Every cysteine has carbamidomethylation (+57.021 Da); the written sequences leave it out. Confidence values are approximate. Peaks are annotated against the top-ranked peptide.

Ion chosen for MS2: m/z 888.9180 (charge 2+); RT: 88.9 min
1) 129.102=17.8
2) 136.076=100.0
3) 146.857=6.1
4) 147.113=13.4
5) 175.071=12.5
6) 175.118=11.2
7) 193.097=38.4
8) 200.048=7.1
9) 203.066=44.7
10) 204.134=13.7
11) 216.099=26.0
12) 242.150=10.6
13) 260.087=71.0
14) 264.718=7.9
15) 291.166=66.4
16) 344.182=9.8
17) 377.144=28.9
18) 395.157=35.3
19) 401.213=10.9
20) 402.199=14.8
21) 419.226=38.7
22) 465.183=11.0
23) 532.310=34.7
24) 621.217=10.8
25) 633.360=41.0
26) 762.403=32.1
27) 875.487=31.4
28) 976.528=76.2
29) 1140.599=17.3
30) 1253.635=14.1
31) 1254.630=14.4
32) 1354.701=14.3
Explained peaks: 147.113 is y1, 204.134 is y2, 291.166 is y3, 419.226 is y4, 532.310 is y5, 633.360 is y6, 762.403 is y7, 875.487 is y8, 976.528 is y9, 1253.635 is y11, 1354.701 is y12, 203.066 is b2, 260.087 is b3, 129.102 is y1-H2O, 401.213 is y4-H2O, 402.199 is y4-NH3, 621.217 is b6-NH3, 175.071 is a2, 216.099 is TN internal, 242.150 is LQ internal, 344.182 is TLE internal, 136.076 is Imm-Y, 1254.630 is y11 M+1
ID: SDGYTNYTLETLQSGK
Confidence: very high, 99%
Other candidates: -
Mass error: +0.0 ppm | Matched intensity: 82% | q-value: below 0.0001 | Precursor neutral mass: 1775.821 Da

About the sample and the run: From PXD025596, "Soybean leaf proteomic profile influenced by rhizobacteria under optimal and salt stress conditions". Material from Glycine max was analysed. Recorded for this sample: material: leaf; setting: growth chamber, vermiculite; time: 28 days after planting. Digestion protease: trypsin. The spectra were recorded on Q Exactive HF.